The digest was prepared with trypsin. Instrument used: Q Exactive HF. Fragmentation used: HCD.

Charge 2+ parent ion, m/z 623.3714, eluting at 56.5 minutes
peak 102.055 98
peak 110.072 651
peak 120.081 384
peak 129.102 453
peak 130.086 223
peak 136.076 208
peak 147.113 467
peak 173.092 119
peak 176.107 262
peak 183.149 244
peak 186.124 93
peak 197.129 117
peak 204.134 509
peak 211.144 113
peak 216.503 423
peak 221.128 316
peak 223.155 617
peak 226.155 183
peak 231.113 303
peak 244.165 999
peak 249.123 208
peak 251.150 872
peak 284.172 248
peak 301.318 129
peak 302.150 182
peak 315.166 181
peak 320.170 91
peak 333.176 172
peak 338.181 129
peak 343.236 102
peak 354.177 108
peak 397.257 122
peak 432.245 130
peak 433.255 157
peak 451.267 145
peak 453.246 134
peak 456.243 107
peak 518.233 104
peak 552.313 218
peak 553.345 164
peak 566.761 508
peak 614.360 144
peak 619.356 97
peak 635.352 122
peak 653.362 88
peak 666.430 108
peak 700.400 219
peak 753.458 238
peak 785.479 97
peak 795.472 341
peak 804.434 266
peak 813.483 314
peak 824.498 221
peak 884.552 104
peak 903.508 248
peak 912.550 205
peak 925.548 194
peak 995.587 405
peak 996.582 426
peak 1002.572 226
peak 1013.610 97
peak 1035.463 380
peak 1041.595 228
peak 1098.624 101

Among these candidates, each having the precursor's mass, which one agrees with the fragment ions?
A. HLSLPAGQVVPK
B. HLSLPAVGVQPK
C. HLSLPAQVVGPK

HLSLPAGQVVPK, choice A. b and y ions with a match: 12 for A, 9 for B and 9 for C.

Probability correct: 99%
Matched peaks:
y2: 244.165
b2: 251.150
imm. H: 110.072
a2: 223.155
y1: 147.113
y1-18: 129.102
y10 13C: 996.582
y10: 995.587
y8: 795.472
b8: 804.434
b9: 903.508
b10: 1002.572
y1-17: 130.086
int PAGQVV: 552.313
y2-18: 226.155
b4-18: 433.255
b4: 451.267
p-18^2: 614.360
int PAGQV: 453.246
b3: 338.181
int PAGQ: 354.177
y3: 343.236
b6: 619.356
b3-18: 320.170